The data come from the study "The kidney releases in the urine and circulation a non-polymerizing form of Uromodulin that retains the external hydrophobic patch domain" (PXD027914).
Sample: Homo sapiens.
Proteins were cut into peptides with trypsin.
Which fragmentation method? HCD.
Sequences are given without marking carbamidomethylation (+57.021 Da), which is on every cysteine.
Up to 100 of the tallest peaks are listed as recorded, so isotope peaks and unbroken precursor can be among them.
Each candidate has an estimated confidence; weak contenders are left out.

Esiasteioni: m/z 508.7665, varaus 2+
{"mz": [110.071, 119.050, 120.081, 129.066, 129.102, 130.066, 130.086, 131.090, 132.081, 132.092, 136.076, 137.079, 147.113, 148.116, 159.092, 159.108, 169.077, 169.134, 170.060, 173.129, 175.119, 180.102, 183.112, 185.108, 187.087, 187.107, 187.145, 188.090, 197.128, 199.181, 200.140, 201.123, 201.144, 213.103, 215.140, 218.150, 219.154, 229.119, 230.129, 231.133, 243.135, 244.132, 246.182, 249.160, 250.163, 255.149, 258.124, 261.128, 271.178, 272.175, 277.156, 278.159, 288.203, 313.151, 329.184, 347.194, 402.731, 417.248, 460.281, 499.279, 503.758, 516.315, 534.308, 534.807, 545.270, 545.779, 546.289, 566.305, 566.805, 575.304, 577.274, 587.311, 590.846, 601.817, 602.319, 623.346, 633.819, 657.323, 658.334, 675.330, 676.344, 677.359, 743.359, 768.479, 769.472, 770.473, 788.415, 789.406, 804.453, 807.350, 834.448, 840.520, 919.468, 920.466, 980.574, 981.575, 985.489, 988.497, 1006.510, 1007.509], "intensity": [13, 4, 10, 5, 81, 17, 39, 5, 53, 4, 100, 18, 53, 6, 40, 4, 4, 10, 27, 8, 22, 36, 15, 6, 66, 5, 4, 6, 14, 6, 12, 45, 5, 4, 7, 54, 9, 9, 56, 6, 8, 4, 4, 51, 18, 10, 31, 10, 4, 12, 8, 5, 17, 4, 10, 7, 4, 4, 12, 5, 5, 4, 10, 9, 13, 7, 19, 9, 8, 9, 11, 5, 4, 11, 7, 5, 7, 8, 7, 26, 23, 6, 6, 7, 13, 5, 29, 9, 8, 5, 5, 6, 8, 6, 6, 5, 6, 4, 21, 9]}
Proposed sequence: EVLEEELR
Assignment confidence: good
Chemical formula: C43H73N11O17; Error: -0.1 ppm; Explained intensity: 12%; Bonds covered: 6 of 7; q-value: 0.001; Source protein: Desmoplakin (DSP, P15924); Residues: 1035-1042; Species: Homo sapiens; Peptide ends: one end was not made by the enzyme; Order not fixed by the main ion series: E1-V2
Fragment annotation: y1 +R 175.119, y2 +L 288.203, y3 +E 417.248, y4 +E 546.289, y5 +E 675.330, y6 +L 788.415, b2 +EV 229.119, y2-NH3 271.178, y5-H2O 657.323, a2 201.123